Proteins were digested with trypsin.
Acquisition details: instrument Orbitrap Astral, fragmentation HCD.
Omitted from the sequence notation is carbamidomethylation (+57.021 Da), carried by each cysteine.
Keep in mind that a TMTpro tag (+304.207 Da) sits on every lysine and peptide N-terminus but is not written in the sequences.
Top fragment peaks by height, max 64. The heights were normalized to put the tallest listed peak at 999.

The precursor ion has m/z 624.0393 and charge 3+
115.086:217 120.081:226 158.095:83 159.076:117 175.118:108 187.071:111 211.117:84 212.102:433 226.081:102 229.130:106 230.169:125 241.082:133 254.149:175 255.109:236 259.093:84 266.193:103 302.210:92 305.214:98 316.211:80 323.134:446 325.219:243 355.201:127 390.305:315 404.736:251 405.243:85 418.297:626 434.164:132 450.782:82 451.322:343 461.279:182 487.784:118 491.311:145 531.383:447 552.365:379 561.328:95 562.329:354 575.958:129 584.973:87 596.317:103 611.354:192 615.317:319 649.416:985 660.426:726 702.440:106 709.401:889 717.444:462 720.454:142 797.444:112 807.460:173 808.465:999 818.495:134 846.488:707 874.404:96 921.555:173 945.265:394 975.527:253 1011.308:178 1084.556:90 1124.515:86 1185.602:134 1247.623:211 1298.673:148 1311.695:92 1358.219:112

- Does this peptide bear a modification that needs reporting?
  No modifications to list.

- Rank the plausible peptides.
    WAFVLASAAPTK: 99%

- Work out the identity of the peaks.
  b4 808.465, y3 649.416, b3 709.401, y2 552.365, b2 562.329, y1 451.322, y3++ 325.219, F immonium 120.081, b5 921.555, y4 720.454, y4-H2O 702.440, cleaved tag 305.214, y3-H2O++ 316.211

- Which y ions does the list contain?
  y1, y2, y3 and y4.

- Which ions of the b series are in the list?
  b2, b3, b4 and b5.